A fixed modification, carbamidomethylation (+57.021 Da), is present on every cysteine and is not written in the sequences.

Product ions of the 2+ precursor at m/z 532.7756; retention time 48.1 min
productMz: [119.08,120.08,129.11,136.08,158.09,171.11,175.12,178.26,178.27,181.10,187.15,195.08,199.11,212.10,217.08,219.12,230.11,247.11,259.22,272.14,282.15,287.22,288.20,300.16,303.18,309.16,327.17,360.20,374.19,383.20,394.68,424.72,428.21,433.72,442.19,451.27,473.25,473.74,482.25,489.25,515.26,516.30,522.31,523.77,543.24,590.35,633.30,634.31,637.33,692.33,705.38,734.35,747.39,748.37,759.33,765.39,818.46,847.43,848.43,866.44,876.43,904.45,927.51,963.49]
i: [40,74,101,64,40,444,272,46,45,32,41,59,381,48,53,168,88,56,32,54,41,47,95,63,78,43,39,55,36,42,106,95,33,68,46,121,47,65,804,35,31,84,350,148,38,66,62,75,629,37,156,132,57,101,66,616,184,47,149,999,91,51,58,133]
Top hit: TPTQDAYIR
Confidence: very high, 99%
Runners-up: none
Mods: none
Elemental formula: C46H73N13O16
Error: +6.4 ppm
Cleavages seen: 8 of 8
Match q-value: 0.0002
Protein: PhoH-like protein (phoH, Q2KD89)
Position in protein: 137-145
Order taken from the database: none
Peaks accounted for: y1 +R at 175.12 | y2 +I at 288.20 | y3 +Y at 451.27 | y4 +A at 522.31 | y5 +D at 637.33 | y6 +Q at 765.39 | y6++ at 383.20 | y7 +T at 866.44 | y7++ at 433.72 | y8 +P at 963.49 | y8++ at 482.25 | b2 +TP at 199.11 | b3 +T at 300.16 | b4 +Q at 428.21 | b5 +D at 543.24 | y1-NH3 at 158.09 | y6-H2O at 747.39 | y6-NH3 at 748.37 | y6-H2O++ at 374.19 | y7-H2O at 848.43 | y7-H2O++ at 424.72 | y8-H2O++ at 473.25 | y8-NH3++ at 473.74 | b2-H2O at 181.10 | b3-H2O at 282.15 | b7-H2O at 759.33 | a2 at 171.11 | prec-H2O++ at 523.77 | internal TQ-H2O at 212.10 | internal TQ at 230.11 | internal PTQ-H2O at 309.16 | internal PTQ at 327.17 | internal PTQD at 442.19 | immonium Y at 136.08

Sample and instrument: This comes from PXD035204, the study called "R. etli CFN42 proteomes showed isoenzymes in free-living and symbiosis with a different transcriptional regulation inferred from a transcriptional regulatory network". Sample origin: Rhizobium etli CFN 42. Sample details: strain: CFN42; material: bacteroids from root nodules; setting: symbiosis with Phaseolus vulgaris; time: 18 days post-inoculation. The digestion used trypsin. Instrument: LTQ (fragmentation by HCD).